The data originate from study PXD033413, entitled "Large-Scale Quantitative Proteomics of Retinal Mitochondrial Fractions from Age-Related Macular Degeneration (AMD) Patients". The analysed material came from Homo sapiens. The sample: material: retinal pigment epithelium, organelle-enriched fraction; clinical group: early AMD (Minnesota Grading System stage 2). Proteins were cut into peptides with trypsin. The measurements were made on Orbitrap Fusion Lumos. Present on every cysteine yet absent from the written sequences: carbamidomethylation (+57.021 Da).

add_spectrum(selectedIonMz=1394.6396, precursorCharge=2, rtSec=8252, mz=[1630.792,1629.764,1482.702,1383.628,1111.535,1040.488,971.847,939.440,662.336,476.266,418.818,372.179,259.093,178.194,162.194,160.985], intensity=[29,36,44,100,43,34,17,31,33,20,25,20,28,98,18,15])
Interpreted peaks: 476.266 y4, 662.336 y6, 939.440 y8, 1040.488 y9, 1111.535 y10, 1383.628 y13, 1482.702 y14, 1629.764 y15, 259.093 b2, 372.179 b3
Likeliest peptide: EEILENWNMFVGSQATNYGEDLTK - good, 90%
PTMs: none
Monoisotopic mass: 2787.2698 Da
Bonds covered: 10 of 23
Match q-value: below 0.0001
Protein's organism: Homo sapiens
Residues the ladder does not order: L4-M9, G12-Q14, N17-Y18, G19-E20, D21-K24